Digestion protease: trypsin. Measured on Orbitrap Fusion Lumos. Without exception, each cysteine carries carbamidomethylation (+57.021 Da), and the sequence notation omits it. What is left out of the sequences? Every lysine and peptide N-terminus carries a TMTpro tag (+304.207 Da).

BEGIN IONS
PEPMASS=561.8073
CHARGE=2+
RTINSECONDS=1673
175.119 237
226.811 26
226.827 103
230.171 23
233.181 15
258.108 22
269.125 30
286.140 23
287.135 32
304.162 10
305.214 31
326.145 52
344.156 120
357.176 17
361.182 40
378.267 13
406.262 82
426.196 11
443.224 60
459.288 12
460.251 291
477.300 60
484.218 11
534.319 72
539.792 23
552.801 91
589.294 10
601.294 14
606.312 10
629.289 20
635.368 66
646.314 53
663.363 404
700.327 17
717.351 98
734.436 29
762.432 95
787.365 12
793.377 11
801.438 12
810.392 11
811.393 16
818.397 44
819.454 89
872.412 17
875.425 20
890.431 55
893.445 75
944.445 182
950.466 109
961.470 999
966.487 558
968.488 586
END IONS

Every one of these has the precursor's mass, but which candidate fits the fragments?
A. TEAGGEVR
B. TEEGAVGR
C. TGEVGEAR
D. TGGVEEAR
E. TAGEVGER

The answer is E, TAGEVGER.

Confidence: 99%
Ion assignments: y1 (175.12) | y2 (304.16) | y3 (361.18) | y4 (460.25) | y5 (589.29) | y6 (646.31) | y7 (717.35) | b1 (406.26) | b2 (477.30) | b3 (534.32) | b4 (663.36) | b5 (762.43) | b6 (819.45) | y2-NH3 (287.14) | y3-NH3 (344.16) | y4-NH3 (443.22) | y6-NH3 (629.29) | y7-NH3 (700.33) | b2-H2O (459.29) | b6-H2O (801.44) | a1 (378.27) | a4 (635.37) | a5 (734.44) | precursor-H2O++ (552.80) | internal AGE (258.11) | internal GEV (286.14) | internal AGEV (357.18) | whole tag (305.21)